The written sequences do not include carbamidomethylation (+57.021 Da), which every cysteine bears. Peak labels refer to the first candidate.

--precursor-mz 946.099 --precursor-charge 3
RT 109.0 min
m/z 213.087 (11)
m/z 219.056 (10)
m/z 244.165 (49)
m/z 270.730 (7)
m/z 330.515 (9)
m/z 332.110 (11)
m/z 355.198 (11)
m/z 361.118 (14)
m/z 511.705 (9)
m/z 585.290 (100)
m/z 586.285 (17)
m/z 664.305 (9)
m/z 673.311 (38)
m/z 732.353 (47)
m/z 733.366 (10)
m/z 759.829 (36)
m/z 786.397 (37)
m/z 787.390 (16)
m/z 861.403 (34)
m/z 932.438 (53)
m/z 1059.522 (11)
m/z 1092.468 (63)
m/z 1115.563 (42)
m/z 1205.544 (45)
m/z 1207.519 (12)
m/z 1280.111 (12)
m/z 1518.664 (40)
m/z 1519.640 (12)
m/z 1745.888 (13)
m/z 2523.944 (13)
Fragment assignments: y5 (585.290) | y9 (1092.468) | y8 (932.438) | y2 (244.165) | y6 (732.353) | y10 (1205.544) | b13 (1518.664) | b5 (673.311) | b6 (786.397) | b13^2 (759.829) | y7 (861.403) | CAE internal (361.118) | SED internal (332.110) | y3-H2O (355.198) | PD internal (213.087)
Assignment: LCYHVLGTDQSEDILCAEFPDEPK
Confidence: good, 90%
Competing matches: none in contention
Mods: only the fixed ones; Matched intensity: 75%; Bond coverage: 10 of 23; Residues whose order the peaks leave open: L1-V5, G7-D13, P20-E22, P23-K24

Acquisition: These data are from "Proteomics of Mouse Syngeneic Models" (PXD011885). This sample is of Mus musculus origin. Sample details: strain: LLCsr; tumor type: lung cancer; extract: membrane-enriched fraction. Cleavage enzyme: trypsin. The peptide ions were fragmented by HCD; the mass spectrometer was Q Exactive.